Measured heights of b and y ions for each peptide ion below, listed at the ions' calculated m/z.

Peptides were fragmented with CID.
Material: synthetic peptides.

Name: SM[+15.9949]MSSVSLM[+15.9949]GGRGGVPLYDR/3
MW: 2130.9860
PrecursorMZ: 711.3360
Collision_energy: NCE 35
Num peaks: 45
227.108 1 y(3)^2
235.075 6 b(2)
290.146 1 y(2)
332.177 4 y(5)^2
366.115 5 b(3)
381.711 1 y(6)^2
410.222 1 y(7)^2
453.147 3 b(4)
453.209 3 y(3)
516.783 2 y(9)^2
540.179 2 b(5)
545.294 2 y(10)^2
566.293 1 y(4)
573.804 8 y(11)^2
628.775 7 b(12)^2
639.248 8 b(6)
647.322 11 y(12)^2
657.286 3 b(13)^2
663.346 19 y(5)
703.864 7 y(13)^2
726.280 6 b(7)
735.331 10 b(15)^2
747.380 38 y(14)^2
762.414 1 y(6)
796.914 21 y(15)^2
819.436 1 y(7)
839.364 1 b(8)
840.399 34 b(17)^2
840.430 34 y(16)^2
876.457 4 y(8)
883.946 54 y(17)^2
921.931 1 b(18)^2
949.467 100 y(18)^2
979.444 3 b(19)^2
986.399 1 b(9)
1032.558 1 y(9)
1043.421 1 b(10)
1089.580 1 y(10)
1100.442 1 b(11)
1146.601 1 y(11)
1256.543 1 b(12)
1293.637 1 y(12)
1370.586 1 b(14)
1469.655 1 b(15)
1592.821 1 y(15)

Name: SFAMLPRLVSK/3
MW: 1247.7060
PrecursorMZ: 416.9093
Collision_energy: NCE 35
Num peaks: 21
147.113 1 y(1)
234.145 1 y(2)
235.108 10 b(2)
301.703 1 y(5)^2
306.145 2 b(3)
350.229 1 y(6)^2
402.215 1 b(7)^2
406.771 2 y(7)^2
437.185 1 b(4)
446.297 1 y(4)
458.757 1 b(8)^2
472.292 10 y(8)^2
507.810 100 y(9)^2
508.292 100 b(9)^2
550.269 1 b(5)
581.344 1 y(10)^2
602.398 1 y(5)
647.322 1 b(6)
699.451 1 y(6)
803.423 1 b(7)
812.535 1 y(7)

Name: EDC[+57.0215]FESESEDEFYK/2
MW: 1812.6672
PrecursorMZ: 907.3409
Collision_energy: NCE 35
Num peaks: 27
310.176 3 y(2)
405.107 3 b(3)
457.245 10 y(3)
459.198 1 y(7)^2
552.176 3 b(4)
567.235 1 y(9)^2
586.287 7 y(4)
681.218 100 b(5)
701.314 15 y(5)
705.291 3 y(11)^2
768.250 3 b(6)
785.306 19 y(12)^2
830.357 10 y(6)
842.820 4 y(13)^2
897.293 6 b(7)
917.389 47 y(7)
984.325 3 b(8)
1046.431 21 y(8)
1113.368 3 b(9)
1133.463 69 y(9)
1228.395 4 b(10)
1262.506 29 y(10)
1357.437 5 b(11)
1409.574 14 y(11)
1504.506 4 b(12)
1569.605 4 y(12)
1667.569 4 b(13)

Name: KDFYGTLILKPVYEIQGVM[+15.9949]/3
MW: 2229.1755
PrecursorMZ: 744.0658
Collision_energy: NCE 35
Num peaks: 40
244.129 1 b(2)
265.122 1 y(2)
306.145 1 b(5)^2
322.143 2 y(3)
356.669 1 b(6)^2
391.198 1 b(3)
413.211 1 b(7)^2
450.202 3 y(4)
469.753 1 b(8)^2
526.295 1 b(9)^2
554.261 1 b(4)
563.286 1 y(5)
590.308 2 y(10)^2
590.342 2 b(10)^2
611.282 1 b(5)
688.403 2 b(12)^2
692.328 1 y(6)
703.392 1 y(12)^2
712.330 4 b(6)
769.935 3 b(13)^2
810.457 1 y(14)^2
825.414 2 b(7)
834.456 5 b(14)^2
838.968 1 y(15)^2
855.392 2 y(7)
890.998 14 b(15)^2
920.500 1 y(16)^2
938.498 2 b(8)
955.027 26 b(16)^2
983.538 17 b(17)^2
994.034 1 y(17)^2
1033.072 100 b(18)^2
1051.513 11 y(9)
1051.548 11 y(18)^2
1051.582 11 b(9)
1179.608 1 y(10)
1179.677 1 b(10)
1292.692 1 y(11)
1538.862 1 b(13)
1780.988 1 b(15)

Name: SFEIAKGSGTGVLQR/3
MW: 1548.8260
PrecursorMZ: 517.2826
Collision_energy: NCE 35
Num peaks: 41
175.119 1 y(1)
208.634 7 y(3)^2
235.108 35 b(2)
258.169 2 y(4)^2
286.679 3 y(5)^2
303.178 9 y(2)
337.203 3 y(6)^2
338.687 1 b(6)^2
364.150 16 b(3)
365.714 4 y(7)^2
367.198 1 b(7)^2
409.230 1 y(8)^2
410.714 1 b(8)^2
416.262 28 y(3)
437.741 3 y(9)^2
439.224 2 b(9)^2
477.234 11 b(4)
489.748 4 b(10)^2
501.788 8 y(10)^2
515.330 1 y(4)
518.259 1 b(11)^2
537.307 19 y(11)^2
548.271 4 b(5)
567.793 11 b(12)^2
572.352 11 y(5)
593.849 28 y(12)^2
624.335 5 b(13)^2
658.370 100 y(13)^2
673.399 2 y(6)
676.366 2 b(6)
688.364 2 b(14)^2
730.421 1 y(7)
731.904 1 y(14)^2
733.388 1 b(7)
817.453 1 y(8)
820.420 2 b(8)
874.474 1 y(9)
877.441 1 b(9)
978.489 1 b(10)
1035.510 2 b(11)
1134.579 1 b(12)

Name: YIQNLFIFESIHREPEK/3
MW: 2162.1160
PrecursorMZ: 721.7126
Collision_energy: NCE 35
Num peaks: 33
276.155 1 y(2)
277.155 4 b(2)
373.208 1 y(3)
398.209 1 y(6)^2
405.213 2 b(3)
498.267 2 y(8)^2
502.251 2 y(4)
519.256 1 b(4)
562.788 2 y(9)^2
632.340 4 b(5)
636.323 5 y(10)^2
658.352 8 y(5)
753.393 1 b(12)^2
766.399 24 y(12)^2
779.409 1 b(6)
795.411 1 y(6)
822.941 5 y(13)^2
831.444 1 b(13)^2
879.962 29 y(14)^2
892.493 1 b(7)
908.495 1 y(7)
943.992 100 y(15)^2
944.491 100 b(15)^2
995.527 1 y(8)
1000.534 5 y(16)^2
1009.013 2 b(16)^2
1039.561 1 b(8)
1124.569 1 y(9)
1168.604 1 b(9)
1255.636 1 b(10)
1271.638 1 y(10)
1368.720 1 b(11)
1644.874 1 y(13)

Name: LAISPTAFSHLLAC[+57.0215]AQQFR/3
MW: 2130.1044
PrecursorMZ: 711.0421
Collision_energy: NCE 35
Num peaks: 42
298.213 4 b(3)
322.187 4 y(2)
325.174 1 y(5)^2
385.245 9 b(4)
405.190 3 y(6)^2
440.708 2 y(7)^2
450.246 3 y(3)
482.297 1 b(5)
497.250 1 y(8)^2
513.274 2 b(10)^2
569.816 6 b(11)^2
578.305 6 y(4)
583.345 22 b(6)
622.322 2 y(10)^2
626.358 8 b(12)^2
654.382 5 b(7)
661.877 3 b(13)^2
665.838 3 y(11)^2
739.372 6 y(12)^2
741.892 2 b(14)^2
774.891 2 y(13)^2
777.411 2 b(15)^2
801.451 4 b(8)
809.372 7 y(6)
825.414 5 y(14)^2
873.941 100 y(15)^2
880.409 10 y(7)
888.483 1 b(9)
905.469 7 b(17)^2
979.004 4 b(18)^2
993.493 4 y(8)
1025.542 2 b(10)
1106.578 1 y(9)
1138.625 2 b(11)
1243.636 1 y(10)
1251.710 1 b(12)
1322.747 1 b(13)
1330.668 1 y(11)
1477.737 1 y(12)
1482.777 1 b(14)
1553.814 1 b(15)
1681.873 1 b(16)

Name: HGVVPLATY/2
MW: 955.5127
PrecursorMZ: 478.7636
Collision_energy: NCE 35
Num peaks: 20
182.081 46 y(1)
195.088 1 b(2)
197.116 1 b(4)^2
245.642 1 b(5)^2
283.129 63 y(2)
294.156 1 b(3)
302.184 1 b(6)^2
337.703 12 b(7)^2
354.166 7 y(3)
388.227 98 b(8)^2
393.224 31 b(4)
467.250 1 y(4)
490.277 1 b(5)
564.303 29 y(5)
603.361 15 b(6)
663.371 1 y(6)
674.398 88 b(7)
762.440 1 y(7)
775.446 100 b(8)
819.461 1 y(8)

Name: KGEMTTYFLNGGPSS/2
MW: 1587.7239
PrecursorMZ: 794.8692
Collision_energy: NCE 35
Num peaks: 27
290.135 8 y(3)
315.166 3 b(3)
347.156 2 y(4)
404.178 5 y(5)
446.207 3 b(4)
518.221 12 y(6)
536.263 4 b(9)^2
547.254 5 b(5)
593.284 1 b(10)^2
631.305 15 y(7)
648.302 11 b(6)
650.306 5 b(12)^2
698.832 9 b(13)^2
742.348 100 b(14)^2
778.373 39 y(8)
811.365 25 b(7)
941.436 7 y(9)
958.434 20 b(8)
1042.484 5 y(10)
1071.518 34 b(9)
1143.532 6 y(11)
1185.561 19 b(10)
1242.582 8 b(11)
1274.572 2 y(12)
1299.604 29 b(12)
1403.615 1 y(13)
1460.636 3 y(14)

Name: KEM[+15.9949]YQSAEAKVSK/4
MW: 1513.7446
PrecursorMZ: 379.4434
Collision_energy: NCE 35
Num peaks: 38
147.113 1 y(1)
167.110 1 y(3)^2
178.120 1 y(5)^3
203.094 2 b(3)^2
221.134 1 y(6)^3
231.158 1 y(4)^2
234.145 1 y(2)
258.145 1 b(2)
266.676 9 y(5)^2
273.824 2 y(8)^3
284.625 1 b(4)^2
331.198 1 y(6)^2
333.213 1 y(3)
348.655 17 b(5)^2
366.716 15 y(7)^2
370.865 100 y(10)^3
392.171 2 b(6)^2
405.180 8 b(3)
410.232 38 y(8)^2
419.876 1 y(11)^3
427.689 1 b(7)^2
427.876 1 b(11)^3
456.887 4 b(12)^3
461.308 1 y(4)
462.891 1 y(12)^3
474.261 6 y(9)^2
492.211 1 b(8)^2
532.345 1 y(5)
555.793 1 y(10)^2
568.244 4 b(4)
591.777 1 b(10)^2
629.311 1 y(11)^2
661.388 1 y(6)
696.302 1 b(5)
732.425 1 y(7)
783.334 1 b(6)
819.457 1 y(8)
854.371 1 b(7)

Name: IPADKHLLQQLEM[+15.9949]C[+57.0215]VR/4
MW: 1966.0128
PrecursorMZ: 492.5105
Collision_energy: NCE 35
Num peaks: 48
175.119 3 y(1)
211.144 1 b(2)
217.613 1 y(3)^2
221.459 1 b(6)^3
259.154 3 b(7)^3
263.155 1 b(5)^2
274.187 4 y(2)
291.130 13 y(4)^2
296.848 1 b(8)^3
331.685 1 b(6)^2
339.534 1 b(9)^3
355.652 5 y(5)^2
382.221 16 b(10)^3
388.227 1 b(7)^2
397.208 2 b(4)
412.194 6 y(6)^2
419.915 42 b(11)^3
434.218 19 y(3)
444.769 3 b(8)^2
462.930 100 b(12)^3
481.580 1 y(11)^3
508.798 3 b(9)^2
511.941 26 b(13)^3
524.278 5 y(12)^3
525.303 1 b(5)
540.252 1 y(8)^2
562.620 1 y(13)^3
565.285 5 b(14)^3
572.827 64 b(10)^2
581.253 52 y(4)
586.299 3 y(14)^3
596.794 1 y(9)^2
598.308 1 b(15)^3
618.650 11 y(15)^3
629.369 39 b(11)^2
653.336 2 y(10)^2
662.362 1 b(6)
693.891 27 b(12)^2
710.296 27 y(5)
767.408 1 b(13)^2
775.446 1 b(7)
823.380 1 y(6)
843.427 1 y(13)^2
847.424 1 b(14)^2
888.530 1 b(8)
951.439 1 y(7)
1016.589 1 b(9)
1079.497 1 y(8)

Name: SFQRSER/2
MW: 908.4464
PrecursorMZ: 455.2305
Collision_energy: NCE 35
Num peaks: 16
175.119 57 y(1)
235.108 11 b(2)
260.137 1 b(4)^2
274.151 5 y(4)^2
304.162 6 y(2)
338.180 10 y(5)^2
363.166 6 b(3)
368.175 6 b(6)^2
391.194 30 y(3)
411.714 33 y(6)^2
519.267 15 b(4)
547.295 3 y(4)
606.299 10 b(5)
675.353 3 y(5)
735.342 100 b(6)
822.422 1 y(6)

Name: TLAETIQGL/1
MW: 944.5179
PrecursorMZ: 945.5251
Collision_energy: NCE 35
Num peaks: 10
317.182 4 y(3)
415.219 10 b(4)
430.266 11 y(4)
516.266 21 b(5)
531.314 16 y(5)
629.350 100 b(6)
660.356 13 y(6)
731.393 34 y(7)
757.409 83 b(7)
814.430 100 b(8)